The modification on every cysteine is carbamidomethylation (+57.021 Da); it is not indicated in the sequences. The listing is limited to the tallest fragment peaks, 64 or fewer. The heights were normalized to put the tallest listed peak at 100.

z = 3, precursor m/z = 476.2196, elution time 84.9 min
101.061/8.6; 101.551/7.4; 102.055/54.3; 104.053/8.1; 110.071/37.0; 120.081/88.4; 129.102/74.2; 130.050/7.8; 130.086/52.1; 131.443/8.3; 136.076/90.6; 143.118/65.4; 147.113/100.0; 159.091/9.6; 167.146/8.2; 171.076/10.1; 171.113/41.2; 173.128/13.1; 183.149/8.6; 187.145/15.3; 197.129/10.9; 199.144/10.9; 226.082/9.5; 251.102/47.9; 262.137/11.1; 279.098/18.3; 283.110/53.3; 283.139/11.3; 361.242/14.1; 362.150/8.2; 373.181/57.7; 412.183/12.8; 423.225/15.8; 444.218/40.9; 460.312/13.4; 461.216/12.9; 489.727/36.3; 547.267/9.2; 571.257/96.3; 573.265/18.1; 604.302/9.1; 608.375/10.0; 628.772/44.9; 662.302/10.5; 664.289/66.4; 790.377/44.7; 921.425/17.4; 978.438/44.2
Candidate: VADYGMWERGDK
ID confidence: 99%
Chemical formula: C62H91N17O20S; Calculated mass: 1425.6347 Da; Mass error: +1.6 ppm; Backbone bonds with an ion: 9 of 11; From protein: Phosphorylase b kinase regulatory subunit alpha, liver isoform (PHKA2, P46019); Measured neutral mass: 1425.637 Da
Peak identities:
147.113,y1
571.257,y9++
136.076,imm Y
129.102,y1-H2O
664.289,y11++
143.118,a2
102.055,imm E
130.086,y1-NH3
251.102,int DY-CO
628.772,y10++
790.377,y6
978.438,y8
171.113,b2
489.727,y8++
279.098,int DY
921.425,y7
461.216,y7++
262.137,y2
159.091,imm W
604.302,y5
104.053,imm M

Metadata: The biological source of the sample is Homo sapiens. Sample conditions: material: colorectal tissue, microdissected cells (FFPE); clinical group: normal mucosa. Proteins were proteolysed with trypsin. Ions fragmented via HCD.